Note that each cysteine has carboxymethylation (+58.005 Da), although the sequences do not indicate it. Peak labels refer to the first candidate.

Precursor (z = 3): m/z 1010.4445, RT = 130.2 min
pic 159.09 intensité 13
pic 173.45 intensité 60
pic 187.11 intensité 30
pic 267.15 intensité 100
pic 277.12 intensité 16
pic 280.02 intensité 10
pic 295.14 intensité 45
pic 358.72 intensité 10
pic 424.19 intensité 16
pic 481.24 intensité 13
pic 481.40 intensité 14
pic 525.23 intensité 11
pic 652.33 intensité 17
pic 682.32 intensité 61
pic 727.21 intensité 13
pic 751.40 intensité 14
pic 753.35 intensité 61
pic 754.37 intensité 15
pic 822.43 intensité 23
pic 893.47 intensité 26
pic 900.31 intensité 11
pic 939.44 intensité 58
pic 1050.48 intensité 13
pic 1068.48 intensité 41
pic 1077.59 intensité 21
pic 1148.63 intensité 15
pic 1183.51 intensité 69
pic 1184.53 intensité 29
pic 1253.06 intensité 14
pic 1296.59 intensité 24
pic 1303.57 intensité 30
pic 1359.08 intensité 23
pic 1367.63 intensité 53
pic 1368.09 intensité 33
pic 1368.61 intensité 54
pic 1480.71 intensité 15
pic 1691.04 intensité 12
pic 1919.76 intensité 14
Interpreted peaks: y6 (682.32) | y7 (753.35) | y8 (939.44) | y9 (1068.48) | y10 (1183.51) | y11 (1296.59) | y12 (1367.63) | y13 (1480.71) | y21^2 (1253.06) | y22^2 (1303.57) | y23^2 (1368.09) | b2 (295.14) | b3 (424.19) | b4 (525.23) | y23-H2O^2 (1359.08) | a2 (267.15) | internal FE (277.12) | immonium W (159.09)
ID: FFETCDLDNDKYIALDEWAGCFGIK
P(correct): 0.90
Modifications: only the fixed ones
Formula: C137H193N29O45S2
Mass error: -1.0 ppm
Intensity explained: 62%
Bonds covered: 11 of 24
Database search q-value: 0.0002
Source protein: SPARC (SPARC, P09486)
Location: 269-293
Organism: Homo sapiens
Observed mass: 3028.312 Da
Order not fixed by the main ion series: C5-Y12, G20-K25

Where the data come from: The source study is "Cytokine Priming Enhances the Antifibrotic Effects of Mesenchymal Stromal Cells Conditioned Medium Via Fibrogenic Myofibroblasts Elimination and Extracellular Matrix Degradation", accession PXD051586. The material is from Homo sapiens. The study tests whether conditioned medium from human adipose-derived mesenchymal stromal cells promotes fibrosis resolution in vitro, and whether cytokine priming of the cells enhances this effect. The secreted proteome of resting and cytokine-primed stromal cell conditioned medium from four donors was profiled by label-free LC-MS/MS. Enzyme: trypsin. Recorded on Orbitrap Fusion.